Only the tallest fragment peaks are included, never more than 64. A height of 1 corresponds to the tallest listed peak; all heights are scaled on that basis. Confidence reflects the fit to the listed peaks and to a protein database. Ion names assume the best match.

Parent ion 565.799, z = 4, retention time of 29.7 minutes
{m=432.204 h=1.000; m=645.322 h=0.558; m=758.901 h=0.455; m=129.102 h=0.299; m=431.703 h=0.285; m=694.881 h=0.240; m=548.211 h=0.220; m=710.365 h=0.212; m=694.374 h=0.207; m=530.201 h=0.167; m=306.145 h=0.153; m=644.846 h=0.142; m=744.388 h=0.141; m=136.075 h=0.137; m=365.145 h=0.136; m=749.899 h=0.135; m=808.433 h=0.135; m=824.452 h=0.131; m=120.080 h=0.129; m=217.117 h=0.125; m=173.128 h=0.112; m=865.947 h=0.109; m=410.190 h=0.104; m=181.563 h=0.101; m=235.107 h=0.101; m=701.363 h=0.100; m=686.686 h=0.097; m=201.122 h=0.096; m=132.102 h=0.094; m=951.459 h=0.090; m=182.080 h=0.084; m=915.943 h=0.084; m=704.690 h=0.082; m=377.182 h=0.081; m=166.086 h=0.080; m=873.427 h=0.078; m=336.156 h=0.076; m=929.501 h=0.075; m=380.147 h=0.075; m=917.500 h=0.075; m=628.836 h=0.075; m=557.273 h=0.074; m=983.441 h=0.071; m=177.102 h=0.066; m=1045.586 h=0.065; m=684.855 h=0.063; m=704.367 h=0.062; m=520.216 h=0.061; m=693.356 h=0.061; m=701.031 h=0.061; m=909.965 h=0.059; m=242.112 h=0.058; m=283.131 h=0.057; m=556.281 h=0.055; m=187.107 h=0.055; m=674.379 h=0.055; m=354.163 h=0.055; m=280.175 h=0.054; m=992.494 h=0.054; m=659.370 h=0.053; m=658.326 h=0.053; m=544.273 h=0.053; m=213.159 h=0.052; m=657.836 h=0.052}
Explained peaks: y1 +L (132.102), y6 (674.379), y8 +KD (917.500), y9 +K (1045.586), y11(2+) +NE (644.846), y12(2+) +V (694.374), y13(2+) +E (758.901), y14(2+) +V (808.433), y15(2+) +D (865.947), b7 (645.322), b8 +V (744.388), b9 +E (873.427), b19(3+) (686.686), b20(3+) +A (710.365), y13-18(2+) (749.899), y12(2+) M+1 (694.881)
Peptide call: KVGGTSDVEVNEKKDRVTDAL
Certainty: high, 99%
Formula: C94H162N28O36
Calculated monoisotopic mass: 2259.1707 Da
Intensity explained: 34%
Cleavages seen: 10 of 20
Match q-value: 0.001
Precursor neutral mass: 2259.167 Da
Residues the ladder does not order: K1-S6, N11-E12, K14-D15, R16-D19

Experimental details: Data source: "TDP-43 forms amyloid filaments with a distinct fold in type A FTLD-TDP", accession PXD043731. Derived from Homo sapiens. Protein digestion was performed with chymotrypsin. Instrument and fragmentation method: Orbitrap Eclipse, HCD.